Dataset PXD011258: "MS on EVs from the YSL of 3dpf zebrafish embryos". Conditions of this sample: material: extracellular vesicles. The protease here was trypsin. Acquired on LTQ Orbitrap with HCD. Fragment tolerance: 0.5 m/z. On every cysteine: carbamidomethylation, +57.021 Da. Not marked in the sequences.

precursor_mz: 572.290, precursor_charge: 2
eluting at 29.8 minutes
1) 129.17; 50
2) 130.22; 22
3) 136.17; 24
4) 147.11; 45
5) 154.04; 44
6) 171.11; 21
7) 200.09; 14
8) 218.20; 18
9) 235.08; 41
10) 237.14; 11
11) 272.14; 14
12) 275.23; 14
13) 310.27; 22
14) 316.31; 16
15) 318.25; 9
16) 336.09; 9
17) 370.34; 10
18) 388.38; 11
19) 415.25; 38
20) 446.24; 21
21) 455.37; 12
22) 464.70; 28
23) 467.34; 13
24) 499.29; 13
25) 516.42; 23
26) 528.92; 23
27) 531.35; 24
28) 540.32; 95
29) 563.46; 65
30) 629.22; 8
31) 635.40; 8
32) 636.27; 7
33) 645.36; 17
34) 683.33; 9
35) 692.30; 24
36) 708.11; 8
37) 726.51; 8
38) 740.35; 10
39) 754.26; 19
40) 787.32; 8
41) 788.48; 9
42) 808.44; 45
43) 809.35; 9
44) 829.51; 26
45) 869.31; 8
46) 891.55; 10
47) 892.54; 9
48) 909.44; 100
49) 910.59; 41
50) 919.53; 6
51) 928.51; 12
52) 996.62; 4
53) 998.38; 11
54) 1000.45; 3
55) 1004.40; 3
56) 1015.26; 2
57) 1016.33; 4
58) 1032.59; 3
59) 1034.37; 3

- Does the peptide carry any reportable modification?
  Yes, modified as follows: oxidation on M2.

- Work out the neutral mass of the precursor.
  1142.565 Da, i.e. (m/z − 1.00728) × 2.

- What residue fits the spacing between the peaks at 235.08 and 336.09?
  The gap comes to 101.01. The residue that fits is threonine (T), residue mass 101.05.

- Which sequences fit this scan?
  SM[Oxidation]TYEQLKK [very strong]

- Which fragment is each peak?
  {"147.11": "y1+", "275.23": "y2+", "388.38": "y3+", "516.42": "y4+", "645.36": "y5+", "808.44": "y6+", "909.44": "y7+", "455.37": "y7++", "528.92": "y8++", "235.08": "b2+", "336.09": "b3+", "869.31": "b7+", "129.17": "y1-H2O+", "370.34": "y3-H2O+", "563.46": "prec-H2O++", "136.17": "immonium Y", "809.35": "y6+ iso1", "910.59": "y7+ iso1"}

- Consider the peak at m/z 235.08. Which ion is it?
  It is b2+ at m/z 235.08: the first 2 residues (SM), charge 1+.

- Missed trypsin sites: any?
  1 left uncut: after K8.

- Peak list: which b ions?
  b2, b3 and b7.